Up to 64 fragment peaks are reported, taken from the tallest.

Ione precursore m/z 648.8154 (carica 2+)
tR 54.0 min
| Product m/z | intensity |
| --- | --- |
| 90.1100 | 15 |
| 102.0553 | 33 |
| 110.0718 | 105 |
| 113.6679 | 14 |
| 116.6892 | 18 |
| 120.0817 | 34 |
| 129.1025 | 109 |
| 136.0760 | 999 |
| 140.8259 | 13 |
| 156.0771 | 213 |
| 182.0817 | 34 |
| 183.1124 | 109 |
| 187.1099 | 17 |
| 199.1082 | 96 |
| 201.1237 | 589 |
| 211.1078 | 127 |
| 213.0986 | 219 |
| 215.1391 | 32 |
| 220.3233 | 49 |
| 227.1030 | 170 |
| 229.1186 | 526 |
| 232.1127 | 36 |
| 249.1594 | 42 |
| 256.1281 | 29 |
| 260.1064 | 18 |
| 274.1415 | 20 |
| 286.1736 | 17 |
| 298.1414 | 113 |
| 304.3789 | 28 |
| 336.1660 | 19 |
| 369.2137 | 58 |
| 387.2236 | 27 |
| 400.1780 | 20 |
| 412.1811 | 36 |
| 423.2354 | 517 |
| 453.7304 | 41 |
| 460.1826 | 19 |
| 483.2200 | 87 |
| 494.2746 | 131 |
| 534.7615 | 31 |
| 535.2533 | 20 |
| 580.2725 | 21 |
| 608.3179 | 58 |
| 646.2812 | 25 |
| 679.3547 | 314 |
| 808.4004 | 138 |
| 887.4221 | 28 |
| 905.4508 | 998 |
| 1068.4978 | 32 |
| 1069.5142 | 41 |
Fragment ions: y1 156.0771 | y2 213.0986 | y4 423.2354 | y5 494.2746 | y6 608.3179 | y7 679.3547 | y8 808.4004 | y9 905.4508 | y10++ 534.7615 | b2 229.1186 | b2-H2O 211.1078 | a1 102.0553 | a2 201.1237 | internal PE-CO 199.1082 | internal PE 227.1030 | internal PEA 298.1414 | internal PEAN 412.1811 | internal PEANA 483.2200 | internal PEANAP 580.2725 | H immonium 110.0718 | Y immonium 136.0760
Sequences that fit:
  EVYPEANAPIGH (prob. 99%)
Molecular formula: C58H85N15O19 | Explained intensity: 85% | Backbone bonds with an ion: 9 of 11 | Order not shown by the fragments: E1-V2, P9-I10

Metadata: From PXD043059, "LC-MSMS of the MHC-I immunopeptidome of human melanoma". Taxonomy: Homo sapiens. Conditions of this sample: extract: MHC class I immunoprecipitated peptides. Peptides analyzed as is, no protease digest. Spectrometer: orbitrap.